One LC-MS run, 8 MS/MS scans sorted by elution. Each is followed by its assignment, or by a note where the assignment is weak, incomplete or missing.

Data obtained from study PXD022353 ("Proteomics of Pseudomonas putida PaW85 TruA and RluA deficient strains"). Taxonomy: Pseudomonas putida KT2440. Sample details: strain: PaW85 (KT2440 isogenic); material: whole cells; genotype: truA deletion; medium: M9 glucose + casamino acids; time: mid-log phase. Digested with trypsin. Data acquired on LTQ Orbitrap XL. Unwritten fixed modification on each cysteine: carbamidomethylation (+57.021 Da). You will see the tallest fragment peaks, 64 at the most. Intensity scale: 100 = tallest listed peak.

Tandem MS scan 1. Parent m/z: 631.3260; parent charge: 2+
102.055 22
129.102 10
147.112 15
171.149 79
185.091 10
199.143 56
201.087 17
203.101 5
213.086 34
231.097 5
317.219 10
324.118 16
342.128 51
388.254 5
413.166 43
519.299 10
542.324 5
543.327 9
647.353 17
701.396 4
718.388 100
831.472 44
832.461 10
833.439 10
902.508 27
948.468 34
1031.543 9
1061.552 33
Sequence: ETEALAQMAGIK
Probability correct: 0.99
Not ruled out: n/a
Peak labels: a1 at 102.055, y1-H2O at 129.102, y1 at 147.112, internal EA at 201.087, a2 at 203.101, b2-H2O at 213.086, b2 at 231.097, y3 at 317.219, b3-H2O at 342.128, y4 at 388.254, b4-H2O at 413.166, y5 at 519.299, y6 at 647.353, y7 at 718.388, y8 at 831.472, y9 at 902.508, y10 at 1031.543

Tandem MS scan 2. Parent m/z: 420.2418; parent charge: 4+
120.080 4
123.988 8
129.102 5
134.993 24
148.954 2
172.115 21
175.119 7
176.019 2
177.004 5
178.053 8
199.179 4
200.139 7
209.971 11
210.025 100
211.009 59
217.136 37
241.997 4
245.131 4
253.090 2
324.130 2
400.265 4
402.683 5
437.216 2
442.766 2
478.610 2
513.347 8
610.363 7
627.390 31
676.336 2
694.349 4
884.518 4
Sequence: MLLDHALSGLNLRPK
Probability correct: 0.45
Not ruled out: MLLDHALSGLNIRPK - 0.45
Peak labels (best match): y1-H2O at 129.102, a2 at 217.136, b2 at 245.131, internal DHA at 324.130, y3 at 400.265, y8++ at 442.766, y13+++ at 478.610, y4 at 513.347, y5-NH3 at 610.363, y5 at 627.390, y8 at 884.518

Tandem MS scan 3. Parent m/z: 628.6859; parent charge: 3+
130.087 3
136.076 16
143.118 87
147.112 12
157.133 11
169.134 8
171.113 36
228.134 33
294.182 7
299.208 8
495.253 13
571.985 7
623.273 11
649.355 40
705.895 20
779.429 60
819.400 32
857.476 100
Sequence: AVGVFLHALRLPDGSGFK
Probability correct: 0.90
Not ruled out: n/a
Peak labels: y1-NH3 at 130.087, a2 at 143.118, y1 at 147.112, b2 at 171.113, b3 at 228.134, y2 at 294.182, y5 at 495.253, y16+++ at 571.985, y12++ at 649.355, y13++ at 705.895, y14++ at 779.429, y16++ at 857.476

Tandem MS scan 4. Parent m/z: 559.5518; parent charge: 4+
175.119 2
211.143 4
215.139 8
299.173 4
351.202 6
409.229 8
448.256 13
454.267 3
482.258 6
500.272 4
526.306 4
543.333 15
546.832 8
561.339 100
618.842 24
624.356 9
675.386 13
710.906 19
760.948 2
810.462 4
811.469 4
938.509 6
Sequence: NGTDGGLTVAINALQSVSKPHR
Probability correct: 0.90
Not ruled out: n/a
Peak labels: y1 at 175.119, internal AIN at 299.173, y9+++ at 351.202, y3 at 409.229, y9++ at 526.306, y11++ at 618.842, y5 at 624.356, y12++ at 675.386, y13++ at 710.906, y7 at 810.462, y7 isotope at 811.469, y8 at 938.509

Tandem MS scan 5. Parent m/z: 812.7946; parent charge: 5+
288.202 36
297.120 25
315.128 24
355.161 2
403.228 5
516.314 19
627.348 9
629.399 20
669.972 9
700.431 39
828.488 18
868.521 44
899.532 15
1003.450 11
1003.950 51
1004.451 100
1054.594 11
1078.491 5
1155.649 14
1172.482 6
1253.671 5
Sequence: AGADSCRPEDLPEQYGLHDGKYFLSPEQAQAILDLR
Probability correct: 0.90
Not ruled out: n/a
Peak labels: y2 at 288.202, b4-H2O at 297.120, b4 at 315.128, internal PEQ at 355.161, y3 at 403.228, y4 at 516.314, y11++ at 627.348, y5 at 629.399, y6 at 700.431, y7 at 828.488, y8 at 899.532, b11 at 1172.482, y11 at 1253.671

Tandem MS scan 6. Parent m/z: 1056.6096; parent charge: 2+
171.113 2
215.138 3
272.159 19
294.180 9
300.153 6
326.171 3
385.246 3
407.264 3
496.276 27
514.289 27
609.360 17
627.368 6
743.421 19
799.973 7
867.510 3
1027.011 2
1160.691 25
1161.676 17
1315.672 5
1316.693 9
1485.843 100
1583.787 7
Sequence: TLGLELPVEPVKGQMILFK
Probability correct: 0.75
Not ruled out: TLGIELPVEPVKGQMILFK - 0.10
Peak labels (best match): internal LG at 171.113, b2 at 215.138, b3 at 272.159, y2 at 294.180, internal GLE at 300.153, internal PVE at 326.171, b4 at 385.246, y3 at 407.264, b5-H2O at 496.276, b5 at 514.289, b6-H2O at 609.360, b6 at 627.368, y13++ at 743.421, y14++ at 799.973, y10 at 1160.691, y13 at 1485.843

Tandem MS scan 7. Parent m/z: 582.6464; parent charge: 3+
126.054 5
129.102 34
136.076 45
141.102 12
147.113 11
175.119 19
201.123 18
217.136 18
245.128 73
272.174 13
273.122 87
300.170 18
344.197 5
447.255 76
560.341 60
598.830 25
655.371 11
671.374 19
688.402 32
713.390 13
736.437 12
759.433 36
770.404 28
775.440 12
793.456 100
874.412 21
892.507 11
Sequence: LWQSLMDLAQLGATAK
Probability correct: 0.90
Not ruled out: n/a
Peak labels: y1-H2O at 129.102, y1 at 147.113, y2-NH3 at 201.123, a2 at 272.174, b2 at 300.170, y5 at 447.255, y6 at 560.341, y7-NH3 at 671.374, y7 at 688.402, y8 at 759.433, b7 at 874.412

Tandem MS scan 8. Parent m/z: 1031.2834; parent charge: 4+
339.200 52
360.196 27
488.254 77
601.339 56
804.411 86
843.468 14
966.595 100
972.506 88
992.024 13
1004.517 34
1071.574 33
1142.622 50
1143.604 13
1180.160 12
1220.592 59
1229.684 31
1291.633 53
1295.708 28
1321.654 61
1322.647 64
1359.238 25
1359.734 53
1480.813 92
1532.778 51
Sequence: IEDYKKPNAGIIFPNPNAPTGCLMPLQAVEELLQANR
Probability correct: 0.90
Not ruled out: n/a
Peak labels: internal PLQ at 339.200, y3 at 360.196, y4 at 488.254, y5 at 601.339, y7 at 843.468, y8 at 972.506, b18++ at 992.024, y9 at 1071.574, y10 at 1142.622, b24++ at 1321.654, y13 at 1480.813